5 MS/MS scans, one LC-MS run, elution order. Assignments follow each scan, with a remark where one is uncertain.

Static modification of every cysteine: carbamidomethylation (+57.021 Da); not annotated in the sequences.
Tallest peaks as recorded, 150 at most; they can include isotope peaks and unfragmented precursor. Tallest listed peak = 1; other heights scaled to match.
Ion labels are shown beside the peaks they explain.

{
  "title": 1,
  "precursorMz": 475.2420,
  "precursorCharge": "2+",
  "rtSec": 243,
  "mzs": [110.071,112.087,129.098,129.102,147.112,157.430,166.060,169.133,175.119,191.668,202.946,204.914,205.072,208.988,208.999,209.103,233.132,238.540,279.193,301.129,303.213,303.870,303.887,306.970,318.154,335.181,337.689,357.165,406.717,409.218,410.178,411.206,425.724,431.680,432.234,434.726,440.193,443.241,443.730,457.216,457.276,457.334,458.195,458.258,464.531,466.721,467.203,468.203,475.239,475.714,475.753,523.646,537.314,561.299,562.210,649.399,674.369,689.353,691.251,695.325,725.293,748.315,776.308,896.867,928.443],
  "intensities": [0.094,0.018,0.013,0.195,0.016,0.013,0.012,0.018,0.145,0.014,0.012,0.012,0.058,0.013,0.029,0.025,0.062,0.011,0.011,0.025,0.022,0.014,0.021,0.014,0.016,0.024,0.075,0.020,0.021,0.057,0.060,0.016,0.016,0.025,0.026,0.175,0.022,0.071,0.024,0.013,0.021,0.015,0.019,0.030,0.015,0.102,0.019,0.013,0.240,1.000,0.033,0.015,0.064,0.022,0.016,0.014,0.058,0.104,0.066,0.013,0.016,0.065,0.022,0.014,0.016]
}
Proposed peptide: not identified

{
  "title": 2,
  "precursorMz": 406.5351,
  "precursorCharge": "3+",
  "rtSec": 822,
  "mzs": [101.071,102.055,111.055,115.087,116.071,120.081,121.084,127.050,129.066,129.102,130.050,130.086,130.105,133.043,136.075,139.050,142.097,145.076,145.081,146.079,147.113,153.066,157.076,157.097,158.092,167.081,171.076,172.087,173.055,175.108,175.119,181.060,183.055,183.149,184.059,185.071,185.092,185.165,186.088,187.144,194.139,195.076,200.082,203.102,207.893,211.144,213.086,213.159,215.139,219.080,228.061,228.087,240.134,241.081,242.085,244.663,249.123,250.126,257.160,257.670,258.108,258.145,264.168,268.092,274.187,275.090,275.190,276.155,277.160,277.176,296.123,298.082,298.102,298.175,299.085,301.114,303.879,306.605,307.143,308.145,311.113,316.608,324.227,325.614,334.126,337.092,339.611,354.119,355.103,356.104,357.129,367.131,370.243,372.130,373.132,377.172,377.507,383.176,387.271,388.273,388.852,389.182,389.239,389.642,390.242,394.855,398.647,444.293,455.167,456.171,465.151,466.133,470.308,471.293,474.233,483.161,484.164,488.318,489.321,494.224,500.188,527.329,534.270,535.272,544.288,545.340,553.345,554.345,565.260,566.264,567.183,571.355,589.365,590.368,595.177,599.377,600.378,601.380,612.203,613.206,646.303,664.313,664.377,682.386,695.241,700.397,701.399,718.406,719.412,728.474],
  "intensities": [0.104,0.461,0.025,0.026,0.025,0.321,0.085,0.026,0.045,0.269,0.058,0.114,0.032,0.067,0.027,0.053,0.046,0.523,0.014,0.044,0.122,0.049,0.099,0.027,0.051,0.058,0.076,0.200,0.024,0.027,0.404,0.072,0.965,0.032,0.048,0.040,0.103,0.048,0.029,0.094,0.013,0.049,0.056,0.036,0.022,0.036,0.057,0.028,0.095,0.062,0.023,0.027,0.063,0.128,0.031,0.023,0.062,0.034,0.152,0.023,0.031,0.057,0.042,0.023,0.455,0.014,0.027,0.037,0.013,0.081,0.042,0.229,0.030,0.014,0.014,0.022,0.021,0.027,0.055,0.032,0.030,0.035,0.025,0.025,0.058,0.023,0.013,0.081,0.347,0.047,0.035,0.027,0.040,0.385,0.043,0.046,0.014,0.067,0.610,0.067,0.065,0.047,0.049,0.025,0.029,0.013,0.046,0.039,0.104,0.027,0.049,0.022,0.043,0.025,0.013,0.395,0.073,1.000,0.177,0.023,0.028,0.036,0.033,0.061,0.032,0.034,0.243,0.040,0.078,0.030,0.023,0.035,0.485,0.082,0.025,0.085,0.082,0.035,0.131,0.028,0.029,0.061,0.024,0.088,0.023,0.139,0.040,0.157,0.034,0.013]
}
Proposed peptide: no confident match

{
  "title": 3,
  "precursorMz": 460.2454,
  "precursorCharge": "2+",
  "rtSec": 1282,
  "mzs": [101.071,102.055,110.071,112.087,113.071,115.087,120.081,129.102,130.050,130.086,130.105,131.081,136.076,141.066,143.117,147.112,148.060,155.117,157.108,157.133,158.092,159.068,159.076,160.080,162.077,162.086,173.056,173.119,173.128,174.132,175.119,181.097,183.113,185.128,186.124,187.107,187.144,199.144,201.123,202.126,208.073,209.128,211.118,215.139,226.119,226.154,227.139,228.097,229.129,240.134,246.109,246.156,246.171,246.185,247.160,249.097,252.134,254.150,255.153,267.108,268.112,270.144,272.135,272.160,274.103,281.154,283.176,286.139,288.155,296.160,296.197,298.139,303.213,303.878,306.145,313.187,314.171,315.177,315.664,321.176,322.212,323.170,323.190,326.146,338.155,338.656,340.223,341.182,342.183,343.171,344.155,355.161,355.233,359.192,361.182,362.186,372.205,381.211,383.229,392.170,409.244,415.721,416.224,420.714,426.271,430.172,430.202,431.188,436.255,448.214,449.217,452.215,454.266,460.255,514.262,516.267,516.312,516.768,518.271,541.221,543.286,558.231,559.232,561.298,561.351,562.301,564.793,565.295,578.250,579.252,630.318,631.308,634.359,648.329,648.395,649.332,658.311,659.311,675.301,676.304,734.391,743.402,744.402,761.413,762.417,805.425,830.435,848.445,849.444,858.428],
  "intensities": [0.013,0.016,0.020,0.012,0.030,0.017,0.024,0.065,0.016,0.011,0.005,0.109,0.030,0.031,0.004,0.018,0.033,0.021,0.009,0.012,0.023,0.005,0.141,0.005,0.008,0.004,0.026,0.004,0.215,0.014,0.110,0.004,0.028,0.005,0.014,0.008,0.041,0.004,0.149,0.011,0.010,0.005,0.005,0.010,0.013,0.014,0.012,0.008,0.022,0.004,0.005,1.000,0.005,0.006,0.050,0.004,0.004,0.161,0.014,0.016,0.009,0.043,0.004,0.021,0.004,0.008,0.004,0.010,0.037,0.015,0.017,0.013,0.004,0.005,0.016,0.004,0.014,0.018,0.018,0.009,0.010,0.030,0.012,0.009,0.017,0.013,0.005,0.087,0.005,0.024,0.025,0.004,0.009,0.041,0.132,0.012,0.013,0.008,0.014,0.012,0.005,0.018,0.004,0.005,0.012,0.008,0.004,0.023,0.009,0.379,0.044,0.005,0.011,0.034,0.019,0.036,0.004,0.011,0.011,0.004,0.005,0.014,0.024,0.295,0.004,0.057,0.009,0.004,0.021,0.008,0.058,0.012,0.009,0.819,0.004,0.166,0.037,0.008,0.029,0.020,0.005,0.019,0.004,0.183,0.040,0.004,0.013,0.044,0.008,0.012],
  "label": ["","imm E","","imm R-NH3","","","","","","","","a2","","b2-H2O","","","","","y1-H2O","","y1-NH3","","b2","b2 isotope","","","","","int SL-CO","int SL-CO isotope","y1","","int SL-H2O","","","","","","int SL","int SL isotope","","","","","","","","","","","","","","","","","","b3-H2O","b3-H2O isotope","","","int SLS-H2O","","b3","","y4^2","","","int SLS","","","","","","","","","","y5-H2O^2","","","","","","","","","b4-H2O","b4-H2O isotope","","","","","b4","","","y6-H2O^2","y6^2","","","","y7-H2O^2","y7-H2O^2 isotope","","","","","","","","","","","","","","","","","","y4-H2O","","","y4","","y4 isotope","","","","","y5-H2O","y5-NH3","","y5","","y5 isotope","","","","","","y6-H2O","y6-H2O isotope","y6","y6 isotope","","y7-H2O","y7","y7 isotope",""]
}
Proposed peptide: ASLSEKER
Confidence in the match: fairly confident
Close rivals: none found
Chemical formula: C37H66N12O15
Calculated monoisotopic mass: 918.4771 Da
Cleavages seen: 5 of 7
Species: Homo sapiens

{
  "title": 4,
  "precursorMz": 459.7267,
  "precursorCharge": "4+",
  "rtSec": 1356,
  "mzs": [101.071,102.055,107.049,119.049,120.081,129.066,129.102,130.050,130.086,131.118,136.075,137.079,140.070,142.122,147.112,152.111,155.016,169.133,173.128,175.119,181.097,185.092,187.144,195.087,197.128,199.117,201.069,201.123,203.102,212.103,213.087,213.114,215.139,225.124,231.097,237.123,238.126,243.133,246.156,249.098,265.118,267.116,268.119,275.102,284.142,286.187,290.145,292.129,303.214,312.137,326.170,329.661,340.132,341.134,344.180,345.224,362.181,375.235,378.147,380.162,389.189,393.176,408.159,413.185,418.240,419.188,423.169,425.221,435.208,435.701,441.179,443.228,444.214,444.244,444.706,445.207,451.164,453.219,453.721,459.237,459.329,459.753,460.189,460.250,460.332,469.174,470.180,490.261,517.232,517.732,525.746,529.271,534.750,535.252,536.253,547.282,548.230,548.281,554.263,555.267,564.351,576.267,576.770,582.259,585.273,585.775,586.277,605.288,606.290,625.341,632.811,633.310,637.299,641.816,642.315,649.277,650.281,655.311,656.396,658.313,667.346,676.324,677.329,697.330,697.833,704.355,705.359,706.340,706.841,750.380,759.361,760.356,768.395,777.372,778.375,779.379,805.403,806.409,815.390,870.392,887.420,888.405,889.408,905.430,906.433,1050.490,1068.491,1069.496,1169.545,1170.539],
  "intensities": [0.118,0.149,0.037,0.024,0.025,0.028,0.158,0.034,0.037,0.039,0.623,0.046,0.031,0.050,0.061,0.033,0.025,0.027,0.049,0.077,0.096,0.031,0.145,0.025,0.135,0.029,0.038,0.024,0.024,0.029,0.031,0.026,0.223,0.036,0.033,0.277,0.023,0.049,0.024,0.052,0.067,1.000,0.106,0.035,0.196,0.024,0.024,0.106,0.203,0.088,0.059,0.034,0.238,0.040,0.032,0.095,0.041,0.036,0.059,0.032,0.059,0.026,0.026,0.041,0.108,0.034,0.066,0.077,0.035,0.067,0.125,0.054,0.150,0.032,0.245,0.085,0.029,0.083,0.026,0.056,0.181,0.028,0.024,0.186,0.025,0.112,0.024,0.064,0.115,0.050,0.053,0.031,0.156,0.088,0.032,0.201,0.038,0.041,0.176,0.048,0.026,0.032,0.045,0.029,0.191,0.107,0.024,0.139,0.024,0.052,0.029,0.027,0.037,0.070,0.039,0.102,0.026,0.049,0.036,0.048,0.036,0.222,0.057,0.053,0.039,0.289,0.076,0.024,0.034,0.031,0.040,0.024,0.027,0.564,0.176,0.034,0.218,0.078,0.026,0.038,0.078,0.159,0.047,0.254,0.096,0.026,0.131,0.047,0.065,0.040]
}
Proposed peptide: unassigned

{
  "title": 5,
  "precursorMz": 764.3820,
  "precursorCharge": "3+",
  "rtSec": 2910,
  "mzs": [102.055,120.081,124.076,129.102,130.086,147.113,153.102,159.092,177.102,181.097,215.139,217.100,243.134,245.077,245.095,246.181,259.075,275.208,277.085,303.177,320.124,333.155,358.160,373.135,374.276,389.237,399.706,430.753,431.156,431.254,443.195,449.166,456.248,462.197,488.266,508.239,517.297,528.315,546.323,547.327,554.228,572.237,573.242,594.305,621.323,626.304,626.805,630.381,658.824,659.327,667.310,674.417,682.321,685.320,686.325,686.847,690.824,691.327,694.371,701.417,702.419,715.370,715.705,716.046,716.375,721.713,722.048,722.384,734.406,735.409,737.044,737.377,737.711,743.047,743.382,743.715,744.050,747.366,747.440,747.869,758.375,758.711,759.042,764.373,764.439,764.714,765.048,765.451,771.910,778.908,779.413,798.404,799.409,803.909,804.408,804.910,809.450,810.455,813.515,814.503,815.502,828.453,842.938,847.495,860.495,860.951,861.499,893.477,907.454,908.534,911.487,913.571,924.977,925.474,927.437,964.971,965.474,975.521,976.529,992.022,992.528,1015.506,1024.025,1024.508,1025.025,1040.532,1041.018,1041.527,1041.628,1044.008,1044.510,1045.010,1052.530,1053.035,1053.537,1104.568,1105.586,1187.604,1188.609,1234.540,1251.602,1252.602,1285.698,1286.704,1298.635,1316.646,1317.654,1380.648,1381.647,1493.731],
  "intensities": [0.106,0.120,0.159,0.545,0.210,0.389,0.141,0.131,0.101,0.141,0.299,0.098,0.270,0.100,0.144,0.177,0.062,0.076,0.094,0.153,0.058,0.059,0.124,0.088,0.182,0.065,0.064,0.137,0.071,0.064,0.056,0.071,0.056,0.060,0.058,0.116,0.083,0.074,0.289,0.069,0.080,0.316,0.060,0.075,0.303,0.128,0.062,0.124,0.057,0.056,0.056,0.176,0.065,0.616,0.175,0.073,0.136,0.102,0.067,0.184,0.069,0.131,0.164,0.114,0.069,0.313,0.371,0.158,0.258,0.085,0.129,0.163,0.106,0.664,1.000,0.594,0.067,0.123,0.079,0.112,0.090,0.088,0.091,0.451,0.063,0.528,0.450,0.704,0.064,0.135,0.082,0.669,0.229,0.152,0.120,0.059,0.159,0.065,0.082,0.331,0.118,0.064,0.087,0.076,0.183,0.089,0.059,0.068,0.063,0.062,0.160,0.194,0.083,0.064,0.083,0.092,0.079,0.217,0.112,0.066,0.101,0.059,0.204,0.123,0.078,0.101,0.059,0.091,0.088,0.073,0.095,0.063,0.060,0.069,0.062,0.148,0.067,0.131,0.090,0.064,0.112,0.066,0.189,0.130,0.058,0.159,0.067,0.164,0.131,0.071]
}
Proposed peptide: no confident match

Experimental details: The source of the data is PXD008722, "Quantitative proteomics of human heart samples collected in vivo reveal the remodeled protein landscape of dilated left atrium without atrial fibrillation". Origin (species): Homo sapiens. Conditions of this sample: material: right atrium biopsy; clinical group: mitral valve regurgitation; fraction: 9. The protein sample was treated with trypsin for digestion. For these measurements the instrument was Q Exactive and fragmentation was done by HCD.